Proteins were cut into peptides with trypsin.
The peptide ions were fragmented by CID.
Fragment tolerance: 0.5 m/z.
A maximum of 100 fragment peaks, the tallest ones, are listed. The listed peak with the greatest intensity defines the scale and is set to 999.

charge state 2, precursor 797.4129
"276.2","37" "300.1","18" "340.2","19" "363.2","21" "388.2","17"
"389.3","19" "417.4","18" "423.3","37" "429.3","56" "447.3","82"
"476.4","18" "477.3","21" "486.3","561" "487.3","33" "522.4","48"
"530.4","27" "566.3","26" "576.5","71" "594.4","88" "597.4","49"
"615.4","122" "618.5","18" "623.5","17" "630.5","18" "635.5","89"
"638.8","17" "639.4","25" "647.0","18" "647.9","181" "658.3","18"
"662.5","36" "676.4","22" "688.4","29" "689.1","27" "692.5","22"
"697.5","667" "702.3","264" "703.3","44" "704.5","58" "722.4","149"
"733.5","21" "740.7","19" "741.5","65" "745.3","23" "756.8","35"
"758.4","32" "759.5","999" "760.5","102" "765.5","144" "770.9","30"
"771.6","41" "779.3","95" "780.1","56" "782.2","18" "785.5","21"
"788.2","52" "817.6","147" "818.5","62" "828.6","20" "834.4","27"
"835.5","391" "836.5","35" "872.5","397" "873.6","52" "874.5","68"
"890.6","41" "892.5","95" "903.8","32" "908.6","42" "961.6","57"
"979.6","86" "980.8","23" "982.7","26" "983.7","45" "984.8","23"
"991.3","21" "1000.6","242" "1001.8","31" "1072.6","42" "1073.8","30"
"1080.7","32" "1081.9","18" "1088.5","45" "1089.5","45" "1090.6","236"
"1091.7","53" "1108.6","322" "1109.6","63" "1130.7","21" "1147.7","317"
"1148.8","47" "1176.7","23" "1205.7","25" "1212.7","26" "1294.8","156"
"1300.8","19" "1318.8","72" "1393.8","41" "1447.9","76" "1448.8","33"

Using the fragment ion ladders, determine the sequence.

Taking the precursor at m/z 797.4129 with its charge of 2+, we get a neutral mass of 1592.811 Da.

The y ladder begins at 19.018 (water plus a proton) and is read from the C-terminus:
y2 276.2: +257.2 = tentatively A + W, or E + K/Q, or R + T, order unknown
y3 389.3: +113.1 = L/I
y4 486.3: +97.0 = P
y5 615.4: +129.1 = E
y6 702.3: +86.9 = S
y7 759.5: +57.2 = G
y8 872.5: +113.0 = L/I
y9 1000.6: +128.1 = K/Q
y10 1147.7: +147.1 = F
y11 1294.8: +147.1 = tentatively F, or M(+15.99)
y12 1393.8: +99.0 = V
The whole peptide (MH+) lies 200.0 above the last y ion, matching tentatively A + E, or C + P, or L/I + S, or T + V, order unknown

b ions in order from the N-terminus, measured from a proton (1.007):
b 447.3: +446.3 = residues left unassigned
b 594.4: +147.1 = F
b 722.4: +128.0 = K/Q
b 835.5: +113.1 = L/I
b 892.5: +57.0 = G
b 979.6: +87.1 = S
b 1108.6: +129.0 = E
b 1205.7: +97.1 = P
b 1318.8: +113.1 = L/I
b 1447.9: +129.1 = E
Delta (MH+ - H2O - last b): 127.9 = K/Q

Result: (200.0 Da)V(147.1 Da)F(K/Q)LGSEPLE(K/Q), incomplete where a mass is shown. Each L may be isoleucine.

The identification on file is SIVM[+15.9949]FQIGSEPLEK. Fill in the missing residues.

Gap 200.0 -> SI (200.116)
Gap 147.1 -> M[+15.9949] (147.035)
Total: 1592.812 Da calculated, 1592.811 Da from the precursor.

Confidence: confident
Fragment matches: 276.2 (y2) | 389.3 (y3) | 486.3 (y4) | 615.4 (y5) | 702.3 (y6) | 759.5 (y7) | 872.5 (y8) | 1000.6 (y9) | 1147.7 (y10) | 1294.8 (y11) | 647.9 (y11^2+) | 1393.8 (y12) | 697.5 (y12^2+) | 447.3 (b4) | 594.4 (b5) | 722.4 (b6) | 835.5 (b7) | 892.5 (b8) | 979.6 (b9) | 1108.6 (b10) | 1205.7 (b11) | 1318.8 (b12) | 1447.9 (b13) | 597.4 (y5-18) | 741.5 (y7-18) | 983.7 (y9-17) | 1130.7 (y10-17) | 429.3 (b4-18) | 704.5 (b6-18) | 817.6 (b7-18) | 874.5 (b8-18) | 961.6 (b9-18) | 1090.6 (b10-18) | 566.3 (a5) | 487.3 (y4 13C) | 703.3 (y6 13C) | 760.5 (y7 13C) | 836.5 (b7 13C) | 873.6 (y8 13C) | 980.8 (b9 13C) | 984.8 (y9-17 13C) | 1001.8 (y9 13C) | 1109.6 (b10 13C) | 1148.8 (y10 13C) | 1448.8 (b13 13C)